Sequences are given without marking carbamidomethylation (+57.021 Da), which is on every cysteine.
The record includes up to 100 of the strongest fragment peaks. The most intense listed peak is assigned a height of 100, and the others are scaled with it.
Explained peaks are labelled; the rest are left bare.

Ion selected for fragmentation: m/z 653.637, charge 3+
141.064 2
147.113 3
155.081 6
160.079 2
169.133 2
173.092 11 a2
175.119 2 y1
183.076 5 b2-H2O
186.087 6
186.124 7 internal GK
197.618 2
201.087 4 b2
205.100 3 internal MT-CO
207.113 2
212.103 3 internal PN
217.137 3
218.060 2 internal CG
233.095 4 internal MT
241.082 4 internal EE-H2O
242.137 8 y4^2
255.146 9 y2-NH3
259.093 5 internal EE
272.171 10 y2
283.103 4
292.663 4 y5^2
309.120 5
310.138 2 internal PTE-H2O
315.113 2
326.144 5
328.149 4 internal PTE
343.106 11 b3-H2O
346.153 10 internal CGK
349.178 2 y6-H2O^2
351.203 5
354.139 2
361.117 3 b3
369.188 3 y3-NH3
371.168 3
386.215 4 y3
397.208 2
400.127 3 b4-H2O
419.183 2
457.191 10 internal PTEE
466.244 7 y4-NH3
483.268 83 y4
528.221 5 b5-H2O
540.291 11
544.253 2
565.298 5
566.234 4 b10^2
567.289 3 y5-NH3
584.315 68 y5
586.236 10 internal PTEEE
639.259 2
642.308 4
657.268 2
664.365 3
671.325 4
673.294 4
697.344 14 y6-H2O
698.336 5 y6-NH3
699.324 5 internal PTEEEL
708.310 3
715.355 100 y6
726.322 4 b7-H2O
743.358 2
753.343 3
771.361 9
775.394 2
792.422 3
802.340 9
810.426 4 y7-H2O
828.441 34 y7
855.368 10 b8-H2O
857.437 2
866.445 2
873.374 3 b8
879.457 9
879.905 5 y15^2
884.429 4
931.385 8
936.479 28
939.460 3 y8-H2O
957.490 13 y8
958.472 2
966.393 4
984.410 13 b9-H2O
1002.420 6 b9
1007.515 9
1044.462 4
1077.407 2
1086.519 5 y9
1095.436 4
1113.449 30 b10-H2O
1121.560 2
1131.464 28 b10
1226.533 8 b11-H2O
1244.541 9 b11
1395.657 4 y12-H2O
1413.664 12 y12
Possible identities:
1) EACGKPTEEELMTPNPR (confidence 0.99)
Modified residues: only the fixed ones; Formula: C80H131N23O30S2; Theoretical neutral mass: 1957.8874 Da; Intensity explained: 76%; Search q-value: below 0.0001; Species: Sordaria macrospora; Neutral mass: 1957.889 Da
Probable co-eluting peptide: GGANAGSQVVDGFK (2+, m/z 653.82): y1 147.113, b3 186.087, y3 351.203, b5 371.168, y5 565.298, y6 664.365, y7 792.422, y8 879.457, y9 936.479, y10 1007.515, y11 1121.560

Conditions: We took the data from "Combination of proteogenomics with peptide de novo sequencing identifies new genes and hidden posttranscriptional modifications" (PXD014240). The biological source of the sample is Sordaria macrospora. Sample details: strain: R19027 (wild type); genotype: wild type; genome: PRJNA391581; material: mycelium; time: 7 days; medium: BMM liquid medium; method: trypsin digestion, pH 8. The protease here was trypsin.